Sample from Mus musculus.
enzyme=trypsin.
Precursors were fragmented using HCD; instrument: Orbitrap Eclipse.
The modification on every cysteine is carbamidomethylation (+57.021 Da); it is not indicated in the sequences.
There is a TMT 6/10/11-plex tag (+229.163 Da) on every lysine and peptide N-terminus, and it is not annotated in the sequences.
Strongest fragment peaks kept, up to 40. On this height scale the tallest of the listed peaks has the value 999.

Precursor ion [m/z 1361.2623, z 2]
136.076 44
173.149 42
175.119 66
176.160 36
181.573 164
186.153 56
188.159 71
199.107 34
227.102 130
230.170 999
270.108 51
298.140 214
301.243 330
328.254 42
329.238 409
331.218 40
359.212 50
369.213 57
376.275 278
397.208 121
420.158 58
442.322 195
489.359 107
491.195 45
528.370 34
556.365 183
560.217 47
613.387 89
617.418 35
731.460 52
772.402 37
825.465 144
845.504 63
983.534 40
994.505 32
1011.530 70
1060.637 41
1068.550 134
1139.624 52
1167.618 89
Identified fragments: y1 376.275; y2 489.359; y3 617.418; y4 731.460; y5 845.504; b1 329.238; b2 442.322; b3 556.365; b4 613.387; b6 825.465; b8 1011.530; b9 1068.550; b10 1167.618; b8-NH3 994.505; a1 301.243; a3 528.370; a8 983.534; a10 1139.624; internal PE-CO 199.107; internal PE 227.102; internal GPD 270.108; internal PEA 298.140; internal VPEA 397.208; intact tag 230.170
Proposed peptide: VLNGPDGEGVPEAVVTLNNQIK (0.99)
Mods: only the fixed ones; Chemical formula: C114[13C]8H203N29[15N]2O38; Calculated mass: 2720.5114 Da; Precursor mass error: -0.5 ppm; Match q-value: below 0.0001